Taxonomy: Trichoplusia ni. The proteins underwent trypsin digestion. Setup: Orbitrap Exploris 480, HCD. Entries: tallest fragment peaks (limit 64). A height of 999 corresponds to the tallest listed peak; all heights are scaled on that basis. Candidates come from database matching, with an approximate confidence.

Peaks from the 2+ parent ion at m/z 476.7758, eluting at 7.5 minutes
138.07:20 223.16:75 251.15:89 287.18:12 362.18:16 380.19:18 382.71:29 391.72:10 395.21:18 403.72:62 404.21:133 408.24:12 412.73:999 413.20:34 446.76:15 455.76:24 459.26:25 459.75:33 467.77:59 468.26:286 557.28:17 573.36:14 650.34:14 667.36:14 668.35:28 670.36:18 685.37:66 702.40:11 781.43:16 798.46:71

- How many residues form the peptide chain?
  7 residues in total.

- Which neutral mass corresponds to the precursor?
  Result 951.537 Da; calc: (m/z − 1.00728) × 2.

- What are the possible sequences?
  HLERNRK, 99%

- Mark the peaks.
  223.16 [a(2)], 251.15 [b(2)], 287.18 [y(4)(2+)], 362.18 [b(3)-18], 380.19 [b(3)], 395.21 [b(6)-17(2+)], 403.72 [b(6)(2+)], 408.24 [y(6)(2+)], 467.77 [parent-18(2+)], 468.26 [parent-17(2+)], 573.36 [y(4)], 650.34 [b(5)], 685.37 [y(5)-17], 702.40 [y(5)], 798.46 [y(6)-17]

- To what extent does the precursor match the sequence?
  The mass error is +0.8 ppm, as the calculated m/z is 476.7754.

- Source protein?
  Small ribosomal subunit protein uS15 (LOC113500060, A0A7E5W784), residues 101 to 107.

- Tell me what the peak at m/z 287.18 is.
  The peak at m/z 287.18 is y(4)(2+): the last 4 residues (RNRK), charge 2+.